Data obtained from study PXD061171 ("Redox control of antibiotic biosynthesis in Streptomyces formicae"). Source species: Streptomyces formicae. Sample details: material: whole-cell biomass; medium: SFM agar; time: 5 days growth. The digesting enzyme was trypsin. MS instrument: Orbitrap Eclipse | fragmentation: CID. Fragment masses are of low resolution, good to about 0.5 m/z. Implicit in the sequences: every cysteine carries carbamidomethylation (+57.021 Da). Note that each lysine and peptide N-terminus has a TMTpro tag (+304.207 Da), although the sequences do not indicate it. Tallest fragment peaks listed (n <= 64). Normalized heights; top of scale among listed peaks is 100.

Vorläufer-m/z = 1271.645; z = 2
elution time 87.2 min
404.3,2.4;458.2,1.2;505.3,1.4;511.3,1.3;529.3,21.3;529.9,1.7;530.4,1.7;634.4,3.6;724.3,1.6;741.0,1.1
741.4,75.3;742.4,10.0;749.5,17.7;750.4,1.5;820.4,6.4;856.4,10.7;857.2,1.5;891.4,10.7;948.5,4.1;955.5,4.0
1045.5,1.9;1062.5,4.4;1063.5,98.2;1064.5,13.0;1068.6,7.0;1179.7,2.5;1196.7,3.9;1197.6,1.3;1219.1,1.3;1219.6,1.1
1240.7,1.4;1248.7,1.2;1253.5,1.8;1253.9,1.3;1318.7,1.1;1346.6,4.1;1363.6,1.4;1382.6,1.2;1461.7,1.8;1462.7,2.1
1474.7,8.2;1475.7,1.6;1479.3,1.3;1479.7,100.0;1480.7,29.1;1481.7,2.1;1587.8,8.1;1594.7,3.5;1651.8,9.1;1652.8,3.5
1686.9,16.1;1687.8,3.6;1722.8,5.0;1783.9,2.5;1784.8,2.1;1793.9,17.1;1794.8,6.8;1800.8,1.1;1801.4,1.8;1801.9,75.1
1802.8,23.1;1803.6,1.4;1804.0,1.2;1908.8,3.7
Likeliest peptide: VTEDAAGDPWQLVDPDASPVR, firm, 99%
PTMs: only the fixed ones
Calculated mass: 2541.2672 Da
Share of listed intensity explained: 95%
Backbone bonds with an ion: 15 of 20
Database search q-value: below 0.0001
Protein's organism: Streptomyces formicae
Measured neutral mass: 2541.275 Da
Order taken from the database: P9-W10, P15-D16, S18-R21
Peak annotations: b_1 = 404.3; y_4 = 458.2; b_2 = 505.3; y_5 = 529.3; b_3 = 634.4; y_7 = 741.4; y_7 isotope = 742.4; b_4 = 749.5; b_4 isotope = 750.4; b_5 = 820.4; y_8 = 856.4; y_8 isotope = 857.2; b_6 = 891.4; b_7 = 948.5; y_9 = 955.5; b_8-H2O = 1045.5; b_8 = 1063.5; b_8 isotope = 1064.5; y_10 = 1068.6; y_11-NH3 = 1179.7; y_11 = 1196.7; y_11 isotope = 1197.6; b_10 = 1346.6; y_13-H2O = 1461.7; y_13-NH3 = 1462.7; b_11 = 1474.7; b_11 isotope = 1475.7; y_13 = 1479.7; y_13 isotope = 1480.7; b_12 = 1587.8; y_14 = 1594.7; y_15 = 1651.8; y_15 isotope = 1652.8; b_13 = 1686.9; b_13 isotope = 1687.8; y_16 = 1722.8; b_14-H2O = 1783.9; y_17 = 1793.9; y_17 isotope = 1794.8; b_14 = 1801.9; b_14 isotope = 1802.8; y_18 = 1908.8